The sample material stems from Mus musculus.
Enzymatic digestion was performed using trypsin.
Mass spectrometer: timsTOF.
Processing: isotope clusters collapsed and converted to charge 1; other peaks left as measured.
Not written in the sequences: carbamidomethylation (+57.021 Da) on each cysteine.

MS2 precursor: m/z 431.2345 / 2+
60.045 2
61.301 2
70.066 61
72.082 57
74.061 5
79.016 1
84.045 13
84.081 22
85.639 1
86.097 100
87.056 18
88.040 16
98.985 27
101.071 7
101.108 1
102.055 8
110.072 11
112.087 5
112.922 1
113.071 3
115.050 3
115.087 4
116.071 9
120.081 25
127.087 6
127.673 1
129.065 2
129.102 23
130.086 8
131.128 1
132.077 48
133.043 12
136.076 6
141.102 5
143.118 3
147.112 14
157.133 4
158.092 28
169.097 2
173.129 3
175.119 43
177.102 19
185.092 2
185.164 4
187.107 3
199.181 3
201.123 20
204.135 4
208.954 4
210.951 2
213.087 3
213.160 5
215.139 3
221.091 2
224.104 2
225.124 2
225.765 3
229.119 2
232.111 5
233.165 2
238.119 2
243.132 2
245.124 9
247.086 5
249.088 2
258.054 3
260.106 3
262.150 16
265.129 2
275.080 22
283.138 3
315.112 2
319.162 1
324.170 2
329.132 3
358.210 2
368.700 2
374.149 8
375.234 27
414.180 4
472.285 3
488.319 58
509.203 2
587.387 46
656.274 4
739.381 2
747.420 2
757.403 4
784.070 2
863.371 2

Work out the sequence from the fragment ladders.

In neutral form, the 2+ precursor at m/z 431.2345 has a mass of 860.454 Da.

Start at 19.018 (water plus a proton) and follow the y series from the C-terminus:
y1 175.119: +156.101 = R
y2 262.150: +87.031 = S
y3 375.234: +113.084 = L/I
y4 488.319: +113.085 = L/I
y5 587.387: +99.068 = V
y6 747.420: +160.033 = C(+57.02)
Taking the last y ion from MH+ leaves 114.04 = N

From the N-terminus, the b series, with one proton (1.007) as its origin:
b2 275.080: +274.073 = a gap, perhaps C(+57.02) + N
b3 374.149: +99.069 = V

The peptide comes out as NCVLLSR, calculated mass 860.454 Da. The steps do not tell L from I, so the letters chosen there are not shown by the ladders.

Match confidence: secure, 99%
What each peak is:
y1: 175.119
y2: 262.150
y3: 375.234
y4: 488.319
y5: 587.387
y6: 747.420
b2: 275.080
b3: 374.149
y1-NH3: 158.092
y2-NH3: 245.124
y3-NH3: 358.210
b2-NH3: 258.054
a1: 87.056
a2: 247.086
internal LS-CO: 173.129
internal VL-CO: 185.164
internal LS: 201.123
internal VL: 213.160
internal CV-CO: 232.111
internal CV: 260.106
S immonium: 60.045
V immonium: 72.082
L/I immonium: 86.097
R-NH3 immonium: 112.087
C(cam) immonium: 133.043